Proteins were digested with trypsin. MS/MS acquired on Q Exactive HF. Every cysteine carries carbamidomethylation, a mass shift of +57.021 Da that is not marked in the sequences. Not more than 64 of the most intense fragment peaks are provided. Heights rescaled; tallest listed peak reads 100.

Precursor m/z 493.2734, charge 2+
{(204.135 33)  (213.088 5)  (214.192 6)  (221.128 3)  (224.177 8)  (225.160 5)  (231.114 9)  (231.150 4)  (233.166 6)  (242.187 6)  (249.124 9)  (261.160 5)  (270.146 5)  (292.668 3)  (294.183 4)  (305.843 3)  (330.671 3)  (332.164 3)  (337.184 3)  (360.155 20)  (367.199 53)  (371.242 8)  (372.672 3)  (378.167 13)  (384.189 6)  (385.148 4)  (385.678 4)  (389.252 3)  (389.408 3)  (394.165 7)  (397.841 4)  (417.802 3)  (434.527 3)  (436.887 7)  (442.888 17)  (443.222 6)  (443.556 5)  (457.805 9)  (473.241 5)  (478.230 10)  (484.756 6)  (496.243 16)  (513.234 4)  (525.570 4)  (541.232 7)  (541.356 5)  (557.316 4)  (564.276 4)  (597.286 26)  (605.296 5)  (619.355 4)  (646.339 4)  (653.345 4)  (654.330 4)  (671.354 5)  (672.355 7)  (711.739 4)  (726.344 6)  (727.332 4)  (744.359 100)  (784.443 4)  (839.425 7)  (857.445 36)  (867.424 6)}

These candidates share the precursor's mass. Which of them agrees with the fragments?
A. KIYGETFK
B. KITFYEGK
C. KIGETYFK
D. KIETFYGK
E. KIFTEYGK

E, namely KIFTEYGK. Totals of matched b and y ions: 5 for A, 6 for B, 5 for C, 7 for D and 10 for E.

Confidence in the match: confident
Ion assignments: 744.359 y6 | 367.199 y3 | 857.445 y7 | 204.135 y2 | 597.286 y5 | 360.155 int. FTE-H2O | 496.243 y4 | 378.167 int. FTE | 478.230 y4-H2O | 231.114 int. FT-H2O | 249.124 int. FT | 224.177 b2-H2O | 371.242 b3-H2O | 394.165 int. TEY | 839.425 b7 | 541.232 int. FTEY | 233.166 int. IF-CO | 726.344 y6-H2O | 214.192 a2 | 242.187 b2 | 484.756 precursor-NH3^2 | 225.160 b2-NH3 | 261.160 int. IF | 619.355 b5 | 727.332 y6-NH3 | 389.252 b3 | 221.128 int. FT-CO